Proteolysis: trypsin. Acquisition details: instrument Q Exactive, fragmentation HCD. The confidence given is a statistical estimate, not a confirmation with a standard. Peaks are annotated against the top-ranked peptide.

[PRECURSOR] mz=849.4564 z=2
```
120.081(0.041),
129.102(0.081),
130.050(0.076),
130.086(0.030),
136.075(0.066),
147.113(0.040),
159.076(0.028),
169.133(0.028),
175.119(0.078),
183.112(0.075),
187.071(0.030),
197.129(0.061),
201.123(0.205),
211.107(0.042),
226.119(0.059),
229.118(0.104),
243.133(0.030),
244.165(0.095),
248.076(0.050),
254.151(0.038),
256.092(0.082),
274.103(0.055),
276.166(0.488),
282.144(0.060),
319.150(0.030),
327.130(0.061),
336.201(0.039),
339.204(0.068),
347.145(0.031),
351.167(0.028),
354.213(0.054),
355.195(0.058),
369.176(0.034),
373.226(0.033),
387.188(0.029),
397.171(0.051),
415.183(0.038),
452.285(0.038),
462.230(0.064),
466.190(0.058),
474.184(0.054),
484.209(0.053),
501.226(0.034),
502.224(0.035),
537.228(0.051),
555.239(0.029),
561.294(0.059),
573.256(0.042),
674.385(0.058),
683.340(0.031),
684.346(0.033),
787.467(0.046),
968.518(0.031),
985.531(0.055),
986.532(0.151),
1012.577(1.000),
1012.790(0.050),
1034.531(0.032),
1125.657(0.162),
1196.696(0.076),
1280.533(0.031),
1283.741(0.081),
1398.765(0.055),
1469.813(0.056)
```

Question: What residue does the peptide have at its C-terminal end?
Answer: The residue is arginine (R).

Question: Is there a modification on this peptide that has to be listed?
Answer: No modification to report.

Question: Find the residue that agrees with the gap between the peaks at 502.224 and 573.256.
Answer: Gap: 71.032 | Match: alanine (A) | Residue mass: 71.037

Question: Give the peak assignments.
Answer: {"159.076": "internal SA", "175.119": "y1", "187.071": "internal AD", "201.123": "a2", "211.107": "b2-18", "226.119": "internal PQ", "229.118": "b2", "256.092": "internal ADS-18", "274.103": "internal ADS", "276.166": "y2", "282.144": "b3-18", "339.204": "internal LPQ", "387.188": "a4", "397.171": "b4-18", "415.183": "b4", "452.285": "internal LPQL", "462.230": "y4", "484.209": "b5-18", "502.224": "b5", "555.239": "b6-18", "561.294": "y5", "573.256": "b6", "674.385": "y6", "787.467": "y7", "1012.577": "y9", "1125.657": "y10", "1196.696": "y11", "1283.741": "y12", "1398.765": "y13", "1469.813": "y14"}

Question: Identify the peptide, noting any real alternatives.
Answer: EVADSALPQLLVADTR
Match confidence: 0.99

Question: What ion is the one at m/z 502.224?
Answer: m/z 502.224 is assigned as b5, that is, the first 5 residues (EVADS), charge 1+.